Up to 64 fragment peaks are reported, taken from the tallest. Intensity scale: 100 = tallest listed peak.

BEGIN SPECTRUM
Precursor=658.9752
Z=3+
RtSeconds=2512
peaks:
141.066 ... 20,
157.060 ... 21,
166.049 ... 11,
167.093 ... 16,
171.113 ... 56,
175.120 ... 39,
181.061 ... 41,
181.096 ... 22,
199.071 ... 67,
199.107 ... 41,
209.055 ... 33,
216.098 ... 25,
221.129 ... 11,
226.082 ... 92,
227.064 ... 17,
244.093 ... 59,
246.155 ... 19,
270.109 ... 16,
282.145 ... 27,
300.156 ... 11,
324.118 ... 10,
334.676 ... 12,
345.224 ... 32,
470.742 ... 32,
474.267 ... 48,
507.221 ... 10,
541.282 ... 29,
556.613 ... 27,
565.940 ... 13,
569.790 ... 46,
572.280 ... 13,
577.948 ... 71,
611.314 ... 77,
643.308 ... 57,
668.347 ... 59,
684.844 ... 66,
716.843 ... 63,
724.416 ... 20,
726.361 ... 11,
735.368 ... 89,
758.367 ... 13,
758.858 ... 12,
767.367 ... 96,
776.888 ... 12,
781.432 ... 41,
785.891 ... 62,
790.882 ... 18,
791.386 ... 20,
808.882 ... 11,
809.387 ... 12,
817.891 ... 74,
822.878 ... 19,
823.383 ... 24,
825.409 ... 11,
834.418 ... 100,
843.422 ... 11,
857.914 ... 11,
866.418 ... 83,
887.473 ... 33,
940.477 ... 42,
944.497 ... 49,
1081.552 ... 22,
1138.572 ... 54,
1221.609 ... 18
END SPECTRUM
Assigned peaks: 175.120 -> y1 | 246.155 -> y2 | 345.224 -> y3 | 474.267 -> y4 | 668.347 -> y5 | 334.676 -> y5++ | 781.432 -> y6 | 944.497 -> y7 | 1081.552 -> y8 | 541.282 -> y8++ | 1138.572 -> y9 | 569.790 -> y9++ | 643.308 -> y10++ | 716.843 -> y11++ | 767.367 -> y12++ | 817.891 -> y13++ | 866.418 -> y14++ | 577.948 -> y14+++ | 244.093 -> b2 | 1221.609 -> y10-CH4SO | 611.314 -> y10-CH4SO++ | 684.844 -> y11-CH4SO++ | 735.368 -> y12-CH4SO++ | 758.367 -> y12-H2O++ | 758.858 -> y12-NH3++ | 785.891 -> y13-CH4SO++ | 808.882 -> y13-H2O++ | 834.418 -> y14-CH4SO++ | 226.082 -> b2-H2O | 227.064 -> b2-NH3 | 324.118 -> b3-NH3 | 216.098 -> a2 | 171.113 -> internal VA | 181.096 -> internal PT-H2O | 199.107 -> internal PT | 282.145 -> internal PTT-H2O | 300.156 -> internal PTT | 809.387 -> y13-H2O++ isotope
What it could be:
1) ENPTTFM[Oxidation]GHYLH[Carbamidomethyl]EVAR - 90%
Mods: oxidation on M7 and carbamidomethylation on H12
Calculated mass: 1973.9054 Da
Mass error: -0.8 ppm
Bond coverage: 14 of 15
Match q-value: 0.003
Protein match: Albumin (Alb, P07724)
Measured neutral mass: 1973.904 Da
Residues the ladder does not order: E1-N2

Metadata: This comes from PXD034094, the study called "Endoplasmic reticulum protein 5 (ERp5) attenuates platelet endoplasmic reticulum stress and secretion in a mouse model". The sample is from Mus musculus. Washed mouse platelets stimulated with thrombin (0.5 U/ml, 5 min); releasate and pellet lysed in SDC, reduced, alkylated, trypsin-digested, StageTip cleanup; nanoLC C18 50 cm, 70 min gradient, Orbitrap DDA top-20 HCD. Digestion protease: trypsin. Spectra were acquired by HCD fragmentation; the instrument was Q Exactive HF.